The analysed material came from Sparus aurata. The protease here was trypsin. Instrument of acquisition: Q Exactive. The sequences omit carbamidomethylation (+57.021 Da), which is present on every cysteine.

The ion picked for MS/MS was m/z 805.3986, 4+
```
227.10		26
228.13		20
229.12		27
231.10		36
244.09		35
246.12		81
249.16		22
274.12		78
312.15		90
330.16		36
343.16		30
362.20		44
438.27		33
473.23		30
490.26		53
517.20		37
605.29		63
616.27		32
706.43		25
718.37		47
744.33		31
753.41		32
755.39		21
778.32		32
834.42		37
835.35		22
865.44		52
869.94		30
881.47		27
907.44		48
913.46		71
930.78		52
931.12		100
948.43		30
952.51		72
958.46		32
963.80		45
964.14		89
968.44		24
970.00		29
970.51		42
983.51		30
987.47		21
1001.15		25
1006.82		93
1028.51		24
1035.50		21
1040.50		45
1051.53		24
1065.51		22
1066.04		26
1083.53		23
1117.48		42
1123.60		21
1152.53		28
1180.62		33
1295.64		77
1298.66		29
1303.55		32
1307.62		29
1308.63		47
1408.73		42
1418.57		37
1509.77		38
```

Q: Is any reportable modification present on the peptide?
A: The answer is no.

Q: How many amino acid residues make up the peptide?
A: Number of residues: 29.

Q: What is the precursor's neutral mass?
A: M = (m/z − 1.00728) × 4 = 3217.565 Da.

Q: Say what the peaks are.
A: y(3) (438.27), y(6) (753.41), y(7) (881.47), y(8) (952.51), y(10) (1180.62), y(11) (1295.64), y(12) (1408.73), y(13) (1509.77), y(13)^2 (755.39), y(15)^2 (834.42), y(16)^2 (869.94), y(17)^2 (913.46), y(18)^2 (970.00), y(19)^2 (1051.53), b(2) (274.12), b(4) (517.20), b(5) (616.27), b(6) (744.33), b(10) (1117.48), a(2) (246.12), internal-TLD-H2O (312.15), internal-TLD (330.16), internal-QDV (343.16), y(18)^2 isotope (970.51)

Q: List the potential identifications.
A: SWQDVQTSNAYLSASATLDDIAQSEVYKK
Match probability: 0.90
Could also be: none in contention

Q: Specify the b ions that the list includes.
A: b2, b4, b5, b6 and b10.